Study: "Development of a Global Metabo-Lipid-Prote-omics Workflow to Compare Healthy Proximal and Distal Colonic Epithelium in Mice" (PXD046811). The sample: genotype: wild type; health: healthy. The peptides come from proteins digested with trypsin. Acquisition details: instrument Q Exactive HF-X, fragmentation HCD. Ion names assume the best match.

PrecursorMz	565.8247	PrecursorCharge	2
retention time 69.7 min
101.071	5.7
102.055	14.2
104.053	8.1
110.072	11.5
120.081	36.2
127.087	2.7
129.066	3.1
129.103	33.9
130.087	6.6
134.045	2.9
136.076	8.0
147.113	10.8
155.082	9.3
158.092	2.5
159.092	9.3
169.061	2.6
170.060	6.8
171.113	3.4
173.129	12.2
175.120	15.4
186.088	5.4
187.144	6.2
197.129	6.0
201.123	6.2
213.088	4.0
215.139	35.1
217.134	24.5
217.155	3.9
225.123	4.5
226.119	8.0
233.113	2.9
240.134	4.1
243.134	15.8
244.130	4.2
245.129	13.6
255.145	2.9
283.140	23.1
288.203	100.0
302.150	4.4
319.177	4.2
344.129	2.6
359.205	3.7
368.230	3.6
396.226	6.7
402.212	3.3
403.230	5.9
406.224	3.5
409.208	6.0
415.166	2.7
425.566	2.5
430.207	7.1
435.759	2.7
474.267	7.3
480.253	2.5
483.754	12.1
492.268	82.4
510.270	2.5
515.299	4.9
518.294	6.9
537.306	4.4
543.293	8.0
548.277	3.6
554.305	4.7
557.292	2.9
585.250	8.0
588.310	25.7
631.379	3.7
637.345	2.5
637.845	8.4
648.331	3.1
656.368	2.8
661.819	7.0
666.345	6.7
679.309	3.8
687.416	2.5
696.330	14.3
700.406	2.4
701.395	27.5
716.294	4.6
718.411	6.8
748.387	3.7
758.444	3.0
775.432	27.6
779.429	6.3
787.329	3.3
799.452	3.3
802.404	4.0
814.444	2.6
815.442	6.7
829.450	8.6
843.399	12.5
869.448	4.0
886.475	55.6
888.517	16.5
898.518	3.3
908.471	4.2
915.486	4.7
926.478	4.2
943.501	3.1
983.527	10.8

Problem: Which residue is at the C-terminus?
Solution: Lysine, i.e. K.

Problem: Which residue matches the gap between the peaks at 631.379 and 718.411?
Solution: Difference 87.032, in line with serine (S) (residue mass 87.032).

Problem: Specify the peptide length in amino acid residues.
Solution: 11 residues.

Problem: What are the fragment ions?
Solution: 147.113: y1, 518.294: y5, 631.379: y6, 718.411: y7, 775.432: y8, 888.517: y9, 243.134: b2, 129.103: y1-H2O, 130.087: y1-NH3, 700.406: y7-H2O, 435.759: y9-H2O++, 225.123: b2-H2O, 102.055: a1, 215.139: a2

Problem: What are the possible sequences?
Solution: EIIGSLSNAVK
ID confidence: firm
Likely interfering peptide: FPGQLNADLR (2+), giving 175.120: y1, 245.129: b2, 288.203: y2, 302.150: b3, 403.230: y3, 430.207: b4, 474.267: y4, 543.293: b5, 588.310: y5, 701.395: y6, 829.450: y7, 843.399: b8, 886.475: y8, 983.527: y9